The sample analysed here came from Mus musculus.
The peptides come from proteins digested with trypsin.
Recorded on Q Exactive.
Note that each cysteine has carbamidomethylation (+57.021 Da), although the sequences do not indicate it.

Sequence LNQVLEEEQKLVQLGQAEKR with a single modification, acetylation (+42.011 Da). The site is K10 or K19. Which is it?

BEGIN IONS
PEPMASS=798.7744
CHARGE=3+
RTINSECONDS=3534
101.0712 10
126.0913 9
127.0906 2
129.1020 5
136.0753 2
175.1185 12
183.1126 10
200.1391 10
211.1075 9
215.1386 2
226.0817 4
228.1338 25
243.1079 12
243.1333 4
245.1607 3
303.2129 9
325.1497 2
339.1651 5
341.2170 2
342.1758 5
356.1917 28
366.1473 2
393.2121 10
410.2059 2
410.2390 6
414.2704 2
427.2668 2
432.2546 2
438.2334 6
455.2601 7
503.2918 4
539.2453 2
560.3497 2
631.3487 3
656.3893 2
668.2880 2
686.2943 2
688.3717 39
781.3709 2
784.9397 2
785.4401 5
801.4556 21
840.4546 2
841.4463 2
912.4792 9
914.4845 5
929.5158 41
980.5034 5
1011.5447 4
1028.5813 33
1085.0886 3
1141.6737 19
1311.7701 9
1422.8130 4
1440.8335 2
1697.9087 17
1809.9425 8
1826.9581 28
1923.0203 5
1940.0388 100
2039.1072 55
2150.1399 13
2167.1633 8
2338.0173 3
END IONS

LNQVLEEEQK(ac)LVQLGQAEKR, modified at K10. K10 accounts for y6 at 688.3717, y8 at 929.5158 and y9 at 1028.5813, which K19 cannot do.

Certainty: 90%
Fragment annotation: 175.1185 y1; 303.2129 y2; 432.2546 y3; 503.2918 y4; 631.3487 y5; 688.3717 y6; 801.4556 y7; 929.5158 y8; 1028.5813 y9; 1141.6737 y10; 1311.7701 y11; 656.3893 y11 2+; 784.9397 y13 2+; 1697.9087 y14; 1826.9581 y15; 1940.0388 y16; 2039.1072 y17; 2167.1633 y18; 228.1338 b2; 356.1917 b3; 455.2601 b4; 912.4792 y8-NH3; 1422.8130 y12-NH3; 840.4546 y14-H2O 2+; 1809.9425 y15-NH3; 1923.0203 y16-NH3; 2150.1399 y18-NH3; 211.1075 b2-NH3; 339.1651 b3-NH3; 438.2334 b4-NH3; 200.1391 a2; 427.2668 a4; 215.1386 int. LE-CO; 243.1079 int. NQ; 243.1333 int. LE; 341.2170 int. QVL; 342.1758 int. NQV; 101.0712 Q immonium; 126.0913 K(ac)-NH3 immonium